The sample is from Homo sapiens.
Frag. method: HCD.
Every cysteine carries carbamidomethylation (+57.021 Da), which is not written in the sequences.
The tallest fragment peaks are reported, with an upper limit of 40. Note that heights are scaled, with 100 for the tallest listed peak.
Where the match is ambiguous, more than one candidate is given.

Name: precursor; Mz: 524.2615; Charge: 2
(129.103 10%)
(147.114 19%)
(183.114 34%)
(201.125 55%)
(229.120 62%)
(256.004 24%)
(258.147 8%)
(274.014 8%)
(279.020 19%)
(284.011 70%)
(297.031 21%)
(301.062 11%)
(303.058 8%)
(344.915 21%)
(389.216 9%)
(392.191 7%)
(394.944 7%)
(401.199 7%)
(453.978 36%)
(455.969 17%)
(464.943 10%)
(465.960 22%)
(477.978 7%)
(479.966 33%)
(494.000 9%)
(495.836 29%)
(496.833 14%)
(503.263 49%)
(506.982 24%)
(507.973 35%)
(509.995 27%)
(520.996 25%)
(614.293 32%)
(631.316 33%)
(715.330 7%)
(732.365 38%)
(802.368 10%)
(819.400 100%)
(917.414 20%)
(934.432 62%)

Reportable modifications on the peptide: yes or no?
Nope.

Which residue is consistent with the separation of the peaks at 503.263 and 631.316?
Observed difference: 128.053. Matching residue: glutamine (Q). Residue mass: 128.059.

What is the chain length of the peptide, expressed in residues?
9 amino acid residues.

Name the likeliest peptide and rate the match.
LDSTQNNQK - 99%

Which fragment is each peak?
129.103 is y1-H2O; 147.114 is y1; 201.125 is a2; 229.120 is b2; 258.147 is y2-NH3; 389.216 is y3; 401.199 is y7-H2O²⁺; 503.263 is y4; 614.293 is y5-NH3; 631.316 is y5; 715.330 is y6-NH3; 732.365 is y6; 802.368 is y7-NH3; 819.400 is y7; 917.414 is y8-NH3; 934.432 is y8

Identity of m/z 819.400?
That peak, m/z 819.400, is y7: the last 7 residues (STQNNQK), charge 1+.

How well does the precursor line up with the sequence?
Theory gives m/z 524.2569; the error is then +8.8 ppm.